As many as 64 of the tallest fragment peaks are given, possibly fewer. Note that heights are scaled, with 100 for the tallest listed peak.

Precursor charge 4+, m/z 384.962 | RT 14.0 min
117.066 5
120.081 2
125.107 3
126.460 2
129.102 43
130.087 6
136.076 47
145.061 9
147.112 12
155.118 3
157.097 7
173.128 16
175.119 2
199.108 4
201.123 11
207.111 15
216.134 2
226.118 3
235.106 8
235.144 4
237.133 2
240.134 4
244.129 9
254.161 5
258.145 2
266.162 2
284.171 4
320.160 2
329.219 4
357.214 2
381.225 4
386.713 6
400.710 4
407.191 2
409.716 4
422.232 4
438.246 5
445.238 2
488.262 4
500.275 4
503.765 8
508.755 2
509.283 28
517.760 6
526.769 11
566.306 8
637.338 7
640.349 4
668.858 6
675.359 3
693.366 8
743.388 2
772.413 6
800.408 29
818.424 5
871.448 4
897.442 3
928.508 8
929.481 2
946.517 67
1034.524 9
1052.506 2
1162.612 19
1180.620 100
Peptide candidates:
1. LSGVYAPRPSAGPHK (very strong)
Modifications: none
Explained intensity: 78%
Bonds covered: 10 of 14
Protein's organism: Sordaria macrospora
Observed mass: 1535.819 Da
What each peak is: 1180.620 = y11, 946.517 = y9, 136.076 = imm Y, 129.102 = y1-H2O, 509.283 = y5, 1162.612 = y11-H2O, 173.128 = a2, 207.111 = internal YA-CO, 147.112 = y1, 201.123 = b2, 244.129 = internal SGV, 145.061 = internal SG, 566.306 = internal PRPSAG, 928.508 = y9-H2O, 693.366 = y7, 235.106 = internal YA, 157.097 = internal GV, 668.858 = y13(2+), 130.087 = y1-NH3, 438.246 = y4, 254.161 = internal PR, 117.066 = internal SG-CO, 500.275 = y10-H2O(2+), 240.134 = b3-H2O, 381.225 = y3, 284.171 = y2, 329.219 = a4, 488.262 = internal YAPR, 640.349 = y12(2+), 675.359 = y7-H2O, 226.118 = internal AGP, 266.162 = y2-H2O, 357.214 = b4, 320.160 = internal GVY, 407.191 = internal SGVY, 258.145 = b3

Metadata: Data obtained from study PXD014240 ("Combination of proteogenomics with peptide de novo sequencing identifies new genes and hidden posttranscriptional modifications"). The sample is from Sordaria macrospora. Sample conditions: strain: R19027 (wild type); genotype: wild type; genome: PRJNA391581; material: mycelium; time: 7 days; medium: BMM liquid medium; method: trypsin digestion, pH 8. enzyme=trypsin.